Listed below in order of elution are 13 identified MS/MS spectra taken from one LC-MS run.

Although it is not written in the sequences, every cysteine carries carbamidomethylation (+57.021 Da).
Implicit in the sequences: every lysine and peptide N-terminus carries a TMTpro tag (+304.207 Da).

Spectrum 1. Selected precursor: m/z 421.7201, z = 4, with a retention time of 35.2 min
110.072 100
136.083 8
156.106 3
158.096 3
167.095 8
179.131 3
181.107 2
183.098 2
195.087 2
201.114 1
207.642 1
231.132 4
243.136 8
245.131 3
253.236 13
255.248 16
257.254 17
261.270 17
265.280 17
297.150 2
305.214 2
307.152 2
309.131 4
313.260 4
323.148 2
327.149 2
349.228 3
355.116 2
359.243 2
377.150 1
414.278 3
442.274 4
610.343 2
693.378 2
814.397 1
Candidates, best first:
#1 HEAGDIM(+15.99)GGHAIR (confidence 90%)
Fragment matches: 110.072 (H immonium), 195.087 (internal-GH), 305.214 (whole tag), 323.148 (internal-GGHA), 359.243 (y3), 414.278 (a1), 442.274 (b1), 610.343 (y6), 693.378 (y7-CH4SO), 814.397 (b5)

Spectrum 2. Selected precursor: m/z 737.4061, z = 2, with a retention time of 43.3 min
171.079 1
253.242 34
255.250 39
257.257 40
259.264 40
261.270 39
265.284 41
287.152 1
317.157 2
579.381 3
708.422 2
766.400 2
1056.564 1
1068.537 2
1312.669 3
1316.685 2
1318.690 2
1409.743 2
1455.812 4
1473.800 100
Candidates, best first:
#1 TSASDEGAK (confidence 90%)
Fragment matches: 579.381 (y3), 708.422 (y4), 766.400 (b5), 1068.537 (y8), 1473.800 (precursor)

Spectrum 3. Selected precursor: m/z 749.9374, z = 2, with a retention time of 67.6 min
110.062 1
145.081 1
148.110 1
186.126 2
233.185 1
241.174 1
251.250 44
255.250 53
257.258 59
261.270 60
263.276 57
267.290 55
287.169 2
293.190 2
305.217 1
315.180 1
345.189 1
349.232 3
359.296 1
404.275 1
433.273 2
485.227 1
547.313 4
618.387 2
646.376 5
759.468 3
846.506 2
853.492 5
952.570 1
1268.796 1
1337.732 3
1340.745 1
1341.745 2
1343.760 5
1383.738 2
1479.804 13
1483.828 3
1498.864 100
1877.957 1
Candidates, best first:
#1 QNVISSDK (confidence 90%)
Fragment matches: 305.217 (whole tag), 433.273 (b1), 547.313 (b2), 618.387 (a3), 646.376 (b3), 759.468 (b4), 846.506 (b5), 853.492 (y5), 952.570 (y6), 1498.864 (precursor)

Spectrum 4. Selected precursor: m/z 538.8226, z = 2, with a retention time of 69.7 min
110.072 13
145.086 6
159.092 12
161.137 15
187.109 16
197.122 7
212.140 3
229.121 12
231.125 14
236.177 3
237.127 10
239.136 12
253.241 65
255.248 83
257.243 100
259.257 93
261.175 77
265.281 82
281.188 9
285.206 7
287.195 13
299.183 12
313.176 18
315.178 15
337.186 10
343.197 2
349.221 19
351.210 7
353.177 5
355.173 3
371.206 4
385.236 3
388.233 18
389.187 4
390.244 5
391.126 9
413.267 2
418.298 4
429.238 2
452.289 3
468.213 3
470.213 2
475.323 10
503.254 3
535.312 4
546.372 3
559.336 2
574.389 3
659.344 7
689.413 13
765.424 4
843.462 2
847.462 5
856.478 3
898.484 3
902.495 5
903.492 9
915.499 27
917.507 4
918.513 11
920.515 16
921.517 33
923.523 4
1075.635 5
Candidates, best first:
#1 LGVDVNR (confidence 85%)
Fragment matches: 371.206 (y3-NH3), 388.233 (y3), 418.298 (b1), 475.323 (b2), 503.254 (y4), 574.389 (b3), 659.344 (y6), 689.413 (b4)

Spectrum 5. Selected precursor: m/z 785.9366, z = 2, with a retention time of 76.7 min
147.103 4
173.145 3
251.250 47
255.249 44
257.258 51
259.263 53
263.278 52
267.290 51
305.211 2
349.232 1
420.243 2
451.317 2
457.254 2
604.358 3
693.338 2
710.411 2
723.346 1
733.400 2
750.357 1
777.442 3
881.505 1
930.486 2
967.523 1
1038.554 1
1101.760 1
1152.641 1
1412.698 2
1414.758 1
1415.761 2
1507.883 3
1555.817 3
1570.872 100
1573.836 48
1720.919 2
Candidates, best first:
#1 DLAEQCVK (confidence 90%)
Fragment matches: 305.211 (whole tag), 420.243 (b1), 451.317 (y1), 604.358 (b3), 710.411 (y3), 733.400 (b4), 967.523 (y5), 1038.554 (y6), 1570.872 (precursor)

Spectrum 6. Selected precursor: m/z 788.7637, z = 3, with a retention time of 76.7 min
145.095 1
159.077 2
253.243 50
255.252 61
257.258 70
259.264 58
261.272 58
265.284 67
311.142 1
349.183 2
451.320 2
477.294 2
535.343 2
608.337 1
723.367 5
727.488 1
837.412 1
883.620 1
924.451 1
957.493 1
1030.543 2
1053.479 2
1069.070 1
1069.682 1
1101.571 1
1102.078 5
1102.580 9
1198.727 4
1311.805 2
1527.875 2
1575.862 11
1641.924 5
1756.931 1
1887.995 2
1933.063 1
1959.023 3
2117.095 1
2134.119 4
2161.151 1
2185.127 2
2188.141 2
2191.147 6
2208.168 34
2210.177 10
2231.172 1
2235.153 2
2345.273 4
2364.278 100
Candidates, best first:
#1 TAMDNSEIEGEKK (confidence 90%)
Fragment matches: 451.320 (y1), 477.294 (b2), 535.343 (y4++), 608.337 (b3), 723.367 (b4), 837.412 (b5), 883.620 (y2), 924.451 (b6), 957.493 (b12++), 1053.479 (b7), 1069.682 (y4), 1198.727 (y5), 1311.805 (y6), 1527.875 (y8), 1641.924 (y9), 1756.931 (y10), 1887.995 (y11), 1959.023 (y12), 2364.278 (precursor)

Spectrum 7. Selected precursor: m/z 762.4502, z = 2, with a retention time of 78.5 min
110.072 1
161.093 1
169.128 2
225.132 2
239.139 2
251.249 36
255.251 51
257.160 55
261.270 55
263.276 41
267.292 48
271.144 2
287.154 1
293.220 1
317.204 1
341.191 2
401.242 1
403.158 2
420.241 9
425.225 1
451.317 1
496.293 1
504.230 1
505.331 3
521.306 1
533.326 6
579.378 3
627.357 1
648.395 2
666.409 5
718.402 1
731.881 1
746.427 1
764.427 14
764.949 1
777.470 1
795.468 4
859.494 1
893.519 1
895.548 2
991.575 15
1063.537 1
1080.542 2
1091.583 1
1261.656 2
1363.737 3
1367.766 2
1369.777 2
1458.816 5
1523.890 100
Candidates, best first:
#1 DIPVESQK (confidence 90%)
Fragment matches: 420.241 (b1), 451.317 (y1), 496.293 (y6++), 505.331 (a2), 533.326 (b2), 579.378 (y2), 648.395 (y3-H2O), 666.409 (y3), 991.575 (y6), 1523.890 (precursor)

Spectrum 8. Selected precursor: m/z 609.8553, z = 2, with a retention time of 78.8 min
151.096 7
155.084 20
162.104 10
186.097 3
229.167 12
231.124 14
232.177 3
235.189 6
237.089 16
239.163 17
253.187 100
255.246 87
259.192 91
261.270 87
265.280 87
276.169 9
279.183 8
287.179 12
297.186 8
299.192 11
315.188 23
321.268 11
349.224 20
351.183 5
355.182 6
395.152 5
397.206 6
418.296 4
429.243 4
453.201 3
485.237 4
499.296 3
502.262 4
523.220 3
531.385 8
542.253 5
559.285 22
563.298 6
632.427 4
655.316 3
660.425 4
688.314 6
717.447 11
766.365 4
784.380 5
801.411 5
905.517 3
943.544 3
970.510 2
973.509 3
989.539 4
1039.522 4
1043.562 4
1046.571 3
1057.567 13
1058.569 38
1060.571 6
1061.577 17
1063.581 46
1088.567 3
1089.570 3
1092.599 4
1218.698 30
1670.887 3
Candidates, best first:
#1 LLEGPETR (confidence 90%)
Fragment matches: 276.169 (y2), 418.296 (b1), 485.237 (y4-NH3), 502.262 (y4), 531.385 (b2), 542.253 (y5-NH3), 559.285 (y5), 632.427 (a3), 660.425 (b3), 717.447 (b4), 784.380 (y7-NH3), 801.411 (y7), 943.544 (b6), 1218.698 (precursor)

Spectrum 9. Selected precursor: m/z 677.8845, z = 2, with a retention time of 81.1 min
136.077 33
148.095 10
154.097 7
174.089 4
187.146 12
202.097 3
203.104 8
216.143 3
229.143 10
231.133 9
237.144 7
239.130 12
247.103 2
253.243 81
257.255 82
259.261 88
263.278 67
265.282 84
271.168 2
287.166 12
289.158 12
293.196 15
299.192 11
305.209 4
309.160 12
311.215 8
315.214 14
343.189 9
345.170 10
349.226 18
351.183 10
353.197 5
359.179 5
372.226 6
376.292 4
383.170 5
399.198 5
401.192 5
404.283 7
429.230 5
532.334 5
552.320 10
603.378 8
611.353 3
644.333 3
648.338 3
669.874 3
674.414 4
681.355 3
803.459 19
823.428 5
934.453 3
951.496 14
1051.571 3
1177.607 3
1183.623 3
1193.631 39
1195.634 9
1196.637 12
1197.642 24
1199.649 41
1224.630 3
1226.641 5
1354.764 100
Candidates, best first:
#1 VQAAEYTLR (confidence 90%)
Fragment matches: 136.077 (Y immonium), 372.226 (y3-NH3), 376.292 (a1), 404.283 (b1), 532.334 (b2), 552.320 (y4), 603.378 (b3), 674.414 (b4), 681.355 (y5), 803.459 (b5), 823.428 (y7), 934.453 (y8-NH3), 951.496 (y8), 1354.764 (precursor)

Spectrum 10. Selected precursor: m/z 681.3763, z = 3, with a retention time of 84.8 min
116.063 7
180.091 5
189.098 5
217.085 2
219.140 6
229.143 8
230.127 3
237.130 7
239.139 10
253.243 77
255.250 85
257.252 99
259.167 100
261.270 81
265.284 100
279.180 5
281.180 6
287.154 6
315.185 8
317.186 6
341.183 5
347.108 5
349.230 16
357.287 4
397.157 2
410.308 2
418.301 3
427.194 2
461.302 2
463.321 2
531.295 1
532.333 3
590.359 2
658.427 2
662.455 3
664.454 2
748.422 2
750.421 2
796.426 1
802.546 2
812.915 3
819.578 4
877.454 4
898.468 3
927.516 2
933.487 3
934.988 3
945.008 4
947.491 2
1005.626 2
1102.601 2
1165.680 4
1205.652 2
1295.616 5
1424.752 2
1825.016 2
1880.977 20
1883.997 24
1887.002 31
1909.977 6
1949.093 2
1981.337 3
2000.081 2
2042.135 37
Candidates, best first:
#1 LNSEECADVLKR (confidence 90%)
Fragment matches: 418.301 (b1), 532.333 (b2), 748.422 (b4), 802.546 (y4-NH3), 812.915 (y11++), 819.578 (y4), 877.454 (b5), 1005.626 (y6), 1165.680 (y7)

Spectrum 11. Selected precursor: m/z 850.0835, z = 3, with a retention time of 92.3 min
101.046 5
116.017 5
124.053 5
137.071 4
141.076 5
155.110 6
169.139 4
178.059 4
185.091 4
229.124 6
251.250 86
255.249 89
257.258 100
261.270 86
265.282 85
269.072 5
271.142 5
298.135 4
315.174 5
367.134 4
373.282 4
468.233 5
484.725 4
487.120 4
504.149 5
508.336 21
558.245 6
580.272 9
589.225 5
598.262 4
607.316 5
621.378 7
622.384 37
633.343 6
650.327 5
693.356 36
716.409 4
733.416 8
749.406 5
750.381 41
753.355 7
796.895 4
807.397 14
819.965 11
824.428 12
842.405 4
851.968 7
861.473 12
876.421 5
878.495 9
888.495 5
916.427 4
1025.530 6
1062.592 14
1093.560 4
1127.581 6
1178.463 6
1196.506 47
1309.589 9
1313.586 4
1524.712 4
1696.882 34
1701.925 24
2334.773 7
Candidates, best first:
#1 DCIGGCNDLITM(+15.99)QQNGK (confidence 99%)
Fragment matches: 508.336 (y2), 580.272 (b2), 622.384 (y3), 693.356 (b3), 733.416 (y4-NH3), 750.381 (b4), 807.397 (b5), 861.473 (y5-NH3), 878.495 (y5), 1025.530 (y6), 1062.592 (y7-CH4SO), 1196.506 (b8), 1309.589 (b9)

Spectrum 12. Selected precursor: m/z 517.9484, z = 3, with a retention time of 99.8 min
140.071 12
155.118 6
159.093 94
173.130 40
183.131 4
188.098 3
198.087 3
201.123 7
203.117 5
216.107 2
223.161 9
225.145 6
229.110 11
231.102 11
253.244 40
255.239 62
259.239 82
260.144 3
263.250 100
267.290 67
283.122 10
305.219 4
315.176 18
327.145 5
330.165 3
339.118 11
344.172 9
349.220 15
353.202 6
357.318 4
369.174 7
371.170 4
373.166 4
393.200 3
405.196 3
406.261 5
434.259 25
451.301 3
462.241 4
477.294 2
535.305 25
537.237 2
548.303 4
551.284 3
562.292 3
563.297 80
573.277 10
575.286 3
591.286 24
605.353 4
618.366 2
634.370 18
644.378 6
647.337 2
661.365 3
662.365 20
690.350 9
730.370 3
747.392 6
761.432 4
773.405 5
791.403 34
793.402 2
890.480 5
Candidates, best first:
#1 EEVVTVETWR (confidence 99%)
Fragment matches: 159.093 (W immonium), 330.165 (internal-TVE), 344.172 (y2-NH3), 406.261 (a1), 434.259 (b1), 462.241 (y3), 535.305 (a2), 551.284 (y9-NH3++), 563.297 (b2), 573.277 (y4-H2O), 591.286 (y4), 634.370 (a3), 662.365 (b3), 690.350 (y5), 761.432 (b4), 791.403 (y6), 890.480 (y7)

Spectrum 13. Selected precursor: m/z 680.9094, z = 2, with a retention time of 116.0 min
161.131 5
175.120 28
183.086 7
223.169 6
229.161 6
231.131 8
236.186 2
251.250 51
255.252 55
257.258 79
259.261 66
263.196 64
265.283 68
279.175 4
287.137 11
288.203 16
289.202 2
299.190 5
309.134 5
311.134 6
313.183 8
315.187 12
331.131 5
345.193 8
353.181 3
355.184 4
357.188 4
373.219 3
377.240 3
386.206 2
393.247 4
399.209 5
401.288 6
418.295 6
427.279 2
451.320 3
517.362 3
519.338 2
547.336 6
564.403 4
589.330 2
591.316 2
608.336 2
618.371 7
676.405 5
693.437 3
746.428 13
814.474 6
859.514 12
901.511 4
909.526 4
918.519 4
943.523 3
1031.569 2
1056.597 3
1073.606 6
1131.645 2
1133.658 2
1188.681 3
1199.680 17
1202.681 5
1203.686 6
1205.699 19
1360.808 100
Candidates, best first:
#1 LEAQLVDLR (confidence 90%)
Fragment matches: 175.120 (y1), 288.203 (y2), 299.190 (y5-H2O++), 386.206 (y3-NH3), 418.295 (b1), 519.338 (a2), 547.336 (b2), 618.371 (b3), 746.428 (b4), 814.474 (y7), 859.514 (b5), 943.523 (y8), 1056.597 (b7-NH3), 1073.606 (b7), 1360.808 (precursor)

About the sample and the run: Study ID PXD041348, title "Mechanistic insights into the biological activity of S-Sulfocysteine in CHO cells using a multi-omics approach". The sample was obtained from Cricetulus griseus. Recorded for this sample: run type: fraction series; strain: CHO-K1 GS; material: cells; extract: tryptic peptides, high pH reversed-phase fraction; fraction: fraction 2. Proteolytic enzyme: trypsin. The experiment used timsTOF Pro as its mass spectrometer.